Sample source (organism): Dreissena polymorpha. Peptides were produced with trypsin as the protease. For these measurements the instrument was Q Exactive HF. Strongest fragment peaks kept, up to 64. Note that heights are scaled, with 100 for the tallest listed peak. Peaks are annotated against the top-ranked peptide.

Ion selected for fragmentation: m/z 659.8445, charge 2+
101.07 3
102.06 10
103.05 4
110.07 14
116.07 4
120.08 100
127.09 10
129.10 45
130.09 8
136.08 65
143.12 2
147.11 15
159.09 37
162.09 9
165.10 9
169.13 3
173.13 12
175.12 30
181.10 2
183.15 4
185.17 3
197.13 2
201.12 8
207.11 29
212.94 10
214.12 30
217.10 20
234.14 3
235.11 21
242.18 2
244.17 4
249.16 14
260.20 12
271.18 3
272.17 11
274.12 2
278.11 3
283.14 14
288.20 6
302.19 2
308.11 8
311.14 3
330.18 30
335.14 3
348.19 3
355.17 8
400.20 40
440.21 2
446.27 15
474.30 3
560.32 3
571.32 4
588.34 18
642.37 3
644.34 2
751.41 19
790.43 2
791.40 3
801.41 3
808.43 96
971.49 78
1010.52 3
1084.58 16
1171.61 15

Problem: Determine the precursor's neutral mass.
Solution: 1317.674 Da [(m/z − 1.00728) × 2].

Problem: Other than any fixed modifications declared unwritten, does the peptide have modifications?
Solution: No, there is none to report.

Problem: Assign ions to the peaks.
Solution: 175.12: y1 +R, 288.20: y2 +I, 474.30: y4 +SV, 588.34: y5 +N, 751.41: y6 +Y, 808.43: y7 +G, 971.49: y8 +Y, 1084.58: y9 +L, 1171.61: y10 +S, 235.11: b2 +FS, 348.19: b3 +L, 271.18: y2-NH3, 571.32: y5-NH3, 791.40: y7-NH3, 217.10: b2-H2O, 330.18: b3-H2O, 207.11: a2, 173.13: SL-CO internal, 201.12: SL internal, 278.11: YN internal, 335.14: GYN internal, 120.08: F immonium, 136.08: Y immonium

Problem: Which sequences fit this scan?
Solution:
1. FSLYGYNSVIR (0.99)

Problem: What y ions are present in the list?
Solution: y1, y2, y4, y5, y6, y7, y8, y9 and y10.